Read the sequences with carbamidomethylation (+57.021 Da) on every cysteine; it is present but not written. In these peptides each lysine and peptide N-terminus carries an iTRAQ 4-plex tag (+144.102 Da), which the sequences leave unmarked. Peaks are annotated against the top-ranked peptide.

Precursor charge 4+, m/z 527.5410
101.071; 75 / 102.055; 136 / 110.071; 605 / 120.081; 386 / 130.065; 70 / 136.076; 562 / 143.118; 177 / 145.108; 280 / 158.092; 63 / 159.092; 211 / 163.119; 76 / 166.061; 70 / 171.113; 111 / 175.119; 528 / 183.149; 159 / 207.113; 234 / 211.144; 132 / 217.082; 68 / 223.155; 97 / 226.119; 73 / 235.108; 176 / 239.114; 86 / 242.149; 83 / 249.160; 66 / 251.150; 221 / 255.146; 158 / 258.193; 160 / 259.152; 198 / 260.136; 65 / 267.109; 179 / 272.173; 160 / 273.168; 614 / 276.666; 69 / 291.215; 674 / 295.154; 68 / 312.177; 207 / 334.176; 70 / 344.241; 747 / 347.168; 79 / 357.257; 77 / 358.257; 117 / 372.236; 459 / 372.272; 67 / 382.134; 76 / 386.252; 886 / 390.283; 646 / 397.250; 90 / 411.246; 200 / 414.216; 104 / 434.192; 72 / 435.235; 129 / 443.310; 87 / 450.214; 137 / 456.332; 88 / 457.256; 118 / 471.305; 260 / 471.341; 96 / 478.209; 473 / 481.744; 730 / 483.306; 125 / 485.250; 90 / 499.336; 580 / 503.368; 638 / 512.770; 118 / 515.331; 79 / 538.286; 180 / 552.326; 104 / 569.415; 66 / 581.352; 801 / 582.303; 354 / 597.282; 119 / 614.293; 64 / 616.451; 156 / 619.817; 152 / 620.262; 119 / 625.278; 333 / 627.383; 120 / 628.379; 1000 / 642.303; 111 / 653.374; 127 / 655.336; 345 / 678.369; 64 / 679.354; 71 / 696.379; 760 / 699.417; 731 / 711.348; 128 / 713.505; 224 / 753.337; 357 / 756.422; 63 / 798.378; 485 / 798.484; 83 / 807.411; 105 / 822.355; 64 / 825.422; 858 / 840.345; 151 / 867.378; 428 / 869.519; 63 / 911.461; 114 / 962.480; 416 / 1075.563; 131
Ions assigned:
ion	m/z
y1+	175.119
y2+	312.177
y3+	411.246
y5+	581.352
y6+	696.379
y7+	825.422
y8+	962.480
y8++	481.744
y9+	1075.563
y9++	538.286
y10++	619.817
y11++	655.336
b1+	273.168
b2+	386.252
b3+	499.336
b4+	628.379
b5+	699.417
b6+	798.484
b7+	869.519
y1-NH3+	158.092
y2-NH3+	295.154
y6-NH3+	679.354
y7-H2O+	807.411
a2+	358.257
a3+	471.341
AV-CO internal	143.118
AV internal	171.113
AY-CO internal	207.113
LH-CO internal	223.155
AY internal	235.108
HE-CO internal	239.114
AVA internal	242.149
LH internal	251.150
HE internal	267.109
VAY internal	334.176
HEN[Deamidated] internal	382.134
YLH internal	414.216
AYLH internal	485.250
Q immonium	101.071
E immonium	102.055
H immonium	110.071
Y immonium	136.076
whole tag	145.108
Rank 1: QILEAVAYLHEN[Deamidated]GIVHR
P(correct): 99%
Molecular formula: C92[13C]3H151N26[15N]O27
Calculated monoisotopic mass: 2106.1344 Da
Precursor mass error: +0.2 ppm
Bond coverage: 15 of 16
Protein match: Calcium/calmodulin-dependent protein kinase type IV (Camk4, P08414)
Residues: 143-159
Precursor neutral mass: 2106.135 Da

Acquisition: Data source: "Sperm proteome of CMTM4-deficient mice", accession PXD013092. Source species: Mus musculus. Digestion of the proteins employed trypsin. Instrument used: Q Exactive.